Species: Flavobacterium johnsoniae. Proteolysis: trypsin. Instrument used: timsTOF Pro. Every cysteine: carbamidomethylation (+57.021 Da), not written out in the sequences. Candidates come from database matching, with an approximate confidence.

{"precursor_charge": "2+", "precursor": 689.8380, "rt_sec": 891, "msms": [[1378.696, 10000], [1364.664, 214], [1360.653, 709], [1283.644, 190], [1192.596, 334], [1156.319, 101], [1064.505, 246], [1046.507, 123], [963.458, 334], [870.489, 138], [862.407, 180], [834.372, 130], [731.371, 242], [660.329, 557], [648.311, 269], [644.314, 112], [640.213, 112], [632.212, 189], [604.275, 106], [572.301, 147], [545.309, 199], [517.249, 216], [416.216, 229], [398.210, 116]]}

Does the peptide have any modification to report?
Yes, the peptide carries deamidation on N8.

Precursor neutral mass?
The m/z less the proton mass (1.00728), all multiplied by 2, is 1377.661 Da.

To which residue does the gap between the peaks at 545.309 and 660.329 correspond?
Difference 115.020, in line with asparagine (N) with deamidation (residue mass 115.027).

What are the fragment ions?
- y5, 545.309
- y6 +N[Deamidated], 660.329
- y7 +A, 731.371
- y8 +M, 862.407
- y9 +T, 963.458
- y10 +T, 1064.505
- y11 +K, 1192.596
- b4, 416.216
- b6 +TM, 648.311
- b8 +AN[Deamidated], 834.372
- y10-H2O, 1046.507
- b4-H2O, 398.210

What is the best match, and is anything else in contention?
  ADKTTMAN[Deamidated]GIEAR (confidence 0.99)